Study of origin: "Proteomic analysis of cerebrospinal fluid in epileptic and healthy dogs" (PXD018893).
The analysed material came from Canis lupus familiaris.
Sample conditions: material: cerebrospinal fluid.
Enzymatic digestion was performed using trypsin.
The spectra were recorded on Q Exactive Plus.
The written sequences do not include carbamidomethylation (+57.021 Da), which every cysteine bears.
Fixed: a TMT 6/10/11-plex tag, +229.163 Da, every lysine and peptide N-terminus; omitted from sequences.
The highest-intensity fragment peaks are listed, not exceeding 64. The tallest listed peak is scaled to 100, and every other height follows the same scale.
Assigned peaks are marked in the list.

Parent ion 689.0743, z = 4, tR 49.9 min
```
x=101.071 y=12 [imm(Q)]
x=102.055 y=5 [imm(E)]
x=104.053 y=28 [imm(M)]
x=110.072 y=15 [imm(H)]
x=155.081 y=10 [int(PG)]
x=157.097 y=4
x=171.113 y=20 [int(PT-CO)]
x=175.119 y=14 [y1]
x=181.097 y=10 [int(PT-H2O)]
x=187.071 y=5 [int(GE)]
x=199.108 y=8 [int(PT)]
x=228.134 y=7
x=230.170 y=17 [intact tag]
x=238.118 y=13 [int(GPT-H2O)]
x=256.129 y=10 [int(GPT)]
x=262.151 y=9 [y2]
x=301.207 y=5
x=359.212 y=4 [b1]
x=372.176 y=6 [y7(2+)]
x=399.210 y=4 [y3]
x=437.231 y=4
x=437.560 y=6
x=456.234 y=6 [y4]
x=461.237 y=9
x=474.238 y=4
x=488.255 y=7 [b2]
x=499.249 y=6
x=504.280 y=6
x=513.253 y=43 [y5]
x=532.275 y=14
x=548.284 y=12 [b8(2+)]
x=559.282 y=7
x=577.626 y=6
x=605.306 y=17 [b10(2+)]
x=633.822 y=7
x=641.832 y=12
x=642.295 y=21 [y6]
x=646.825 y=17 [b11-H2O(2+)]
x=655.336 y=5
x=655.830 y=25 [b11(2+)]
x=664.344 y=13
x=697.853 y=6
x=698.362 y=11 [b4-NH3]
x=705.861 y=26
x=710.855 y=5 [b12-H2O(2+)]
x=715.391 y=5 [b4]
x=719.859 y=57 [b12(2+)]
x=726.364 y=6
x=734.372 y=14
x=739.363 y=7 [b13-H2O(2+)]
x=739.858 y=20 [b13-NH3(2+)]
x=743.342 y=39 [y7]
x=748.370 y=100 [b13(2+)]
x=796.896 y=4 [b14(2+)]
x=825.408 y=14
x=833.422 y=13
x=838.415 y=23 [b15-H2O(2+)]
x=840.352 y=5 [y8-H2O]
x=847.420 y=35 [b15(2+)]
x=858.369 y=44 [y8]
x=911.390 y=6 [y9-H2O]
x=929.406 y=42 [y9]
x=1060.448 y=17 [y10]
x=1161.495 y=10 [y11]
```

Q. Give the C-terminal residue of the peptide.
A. Arginine (R).

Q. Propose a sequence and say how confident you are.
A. EEARPPGEGGTQGPTMADTEGGHSR, 99%

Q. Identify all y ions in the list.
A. y1, y2, y3, y4, y5, y6, y7, y8, y9, y10 and y11.

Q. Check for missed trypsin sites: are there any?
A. Count: 0.

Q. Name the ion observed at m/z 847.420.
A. Identity of m/z 847.420: b15(2+) - the first 15 residues (EEARPPGEGGTQGPT), charge 2+.

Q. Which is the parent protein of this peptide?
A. Secretogranin-1 (SHLD1, A0A8C0QEE4), residues 229 to 253 (shared; other genes: 1).